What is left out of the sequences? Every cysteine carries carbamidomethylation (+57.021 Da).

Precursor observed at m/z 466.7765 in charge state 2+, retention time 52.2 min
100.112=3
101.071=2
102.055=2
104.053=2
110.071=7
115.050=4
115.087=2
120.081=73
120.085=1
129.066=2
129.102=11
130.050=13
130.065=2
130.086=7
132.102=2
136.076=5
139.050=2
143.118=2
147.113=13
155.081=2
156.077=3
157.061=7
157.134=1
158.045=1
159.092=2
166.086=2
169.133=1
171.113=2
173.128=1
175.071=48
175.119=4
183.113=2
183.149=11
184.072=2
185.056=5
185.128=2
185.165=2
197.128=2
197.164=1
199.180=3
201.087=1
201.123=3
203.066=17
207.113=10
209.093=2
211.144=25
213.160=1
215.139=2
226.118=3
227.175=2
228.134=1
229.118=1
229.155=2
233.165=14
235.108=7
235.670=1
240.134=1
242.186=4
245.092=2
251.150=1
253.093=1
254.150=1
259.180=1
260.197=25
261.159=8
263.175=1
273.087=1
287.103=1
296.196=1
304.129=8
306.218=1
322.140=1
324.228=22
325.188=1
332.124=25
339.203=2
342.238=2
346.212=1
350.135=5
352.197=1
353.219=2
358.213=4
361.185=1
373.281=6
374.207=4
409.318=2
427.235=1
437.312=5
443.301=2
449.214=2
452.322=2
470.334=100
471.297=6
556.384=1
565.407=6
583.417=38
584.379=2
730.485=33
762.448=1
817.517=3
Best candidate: DSFLPLLK (prob. 0.99)
Precursor error: +0.6 ppm
Share of listed intensity explained: 77%
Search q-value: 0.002
Species: Homo sapiens
Precursor neutral mass: 931.538 Da
Specificity: one end was not made by the enzyme
Stretches of unproven order: none
Annotated peaks: y1 at 147.113, y2 at 260.197, y3 at 373.281, y4 at 470.334, y4^2+ at 235.670, y5 at 583.417, y6 at 730.485, y7 at 817.517, b2 at 203.066, b3 at 350.135, y1-H2O at 129.102, y1-NH3 at 130.086, y2-H2O at 242.186, y4-H2O at 452.322, b2-H2O at 185.056, b3-H2O at 332.124, a2 at 175.071, a3 at 322.140, int(LP-CO) at 183.149, int(LL-CO) at 199.180, int(SF-CO) at 207.113, int(LP) at 211.144, int(LL) at 227.175, int(FL-CO) at 233.165, int(SF) at 235.108, int(FL) at 261.159, int(LPL) at 324.228, int(FLP) at 358.213, int(LPLL) at 437.312, int(FLPL) at 471.297, immonium F at 120.081

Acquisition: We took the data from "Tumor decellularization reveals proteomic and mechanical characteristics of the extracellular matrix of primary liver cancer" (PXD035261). The sample was sourced from Homo sapiens. Enzymatic digestion was performed using trypsin. Acquired on Orbitrap Fusion Lumos with HCD.